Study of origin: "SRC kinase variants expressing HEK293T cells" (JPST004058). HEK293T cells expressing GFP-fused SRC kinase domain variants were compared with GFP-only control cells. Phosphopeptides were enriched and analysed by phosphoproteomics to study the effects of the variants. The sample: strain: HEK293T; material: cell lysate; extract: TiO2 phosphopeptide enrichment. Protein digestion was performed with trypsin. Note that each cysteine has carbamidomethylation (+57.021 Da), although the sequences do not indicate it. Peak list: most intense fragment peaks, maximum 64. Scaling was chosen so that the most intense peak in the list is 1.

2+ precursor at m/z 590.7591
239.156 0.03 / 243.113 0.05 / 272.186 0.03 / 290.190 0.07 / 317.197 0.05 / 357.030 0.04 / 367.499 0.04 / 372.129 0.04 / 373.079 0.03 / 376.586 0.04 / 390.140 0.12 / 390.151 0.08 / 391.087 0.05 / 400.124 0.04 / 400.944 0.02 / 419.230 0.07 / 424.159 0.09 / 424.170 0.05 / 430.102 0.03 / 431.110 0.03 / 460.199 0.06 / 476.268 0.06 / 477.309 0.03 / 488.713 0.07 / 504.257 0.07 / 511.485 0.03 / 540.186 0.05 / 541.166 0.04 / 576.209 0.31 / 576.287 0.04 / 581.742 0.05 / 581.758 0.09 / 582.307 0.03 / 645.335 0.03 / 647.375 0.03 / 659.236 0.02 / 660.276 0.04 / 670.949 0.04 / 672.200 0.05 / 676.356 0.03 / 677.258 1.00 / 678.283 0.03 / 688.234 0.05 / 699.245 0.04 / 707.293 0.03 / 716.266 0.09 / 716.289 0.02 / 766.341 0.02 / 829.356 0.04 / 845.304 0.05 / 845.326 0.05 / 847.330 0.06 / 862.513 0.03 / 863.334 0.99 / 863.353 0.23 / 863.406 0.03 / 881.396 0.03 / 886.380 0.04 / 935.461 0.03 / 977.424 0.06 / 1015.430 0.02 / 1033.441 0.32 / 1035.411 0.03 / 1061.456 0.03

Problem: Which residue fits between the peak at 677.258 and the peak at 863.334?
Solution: Gap 186.076: tryptophan (W), residue mass 186.079.

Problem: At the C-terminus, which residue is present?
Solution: Lysine [K].

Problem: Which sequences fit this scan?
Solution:
#1 FGIWTGEY[+79.9663]K [confident, 99%]

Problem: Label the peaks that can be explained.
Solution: a3 290.19 | y2-H2O 372.13 | internal EY[+79.9663] 373.08 | y2 390.14 | internal GEY[+79.9663] 430.10 | a4 476.27 | y7^2+ 488.71 | b4 504.26 | y4 576.21 | p-H2O^2+ 581.76 | y5-H2O 659.24 | y5 677.26 | y6-H2O 845.33 | y6 863.33 | y8-H2O 1015.43 | y8 1033.44

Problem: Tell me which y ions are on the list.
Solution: y2, y4, y5, y6, y7 and y8.

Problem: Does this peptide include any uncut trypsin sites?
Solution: None were missed.

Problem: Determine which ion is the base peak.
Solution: mz=677.258; ion=y5; description=the last 5 residues (TGEYK), charge 1+

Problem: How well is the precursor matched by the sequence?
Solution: The mass error is +2.9 ppm, as the calculated m/z is 590.7574.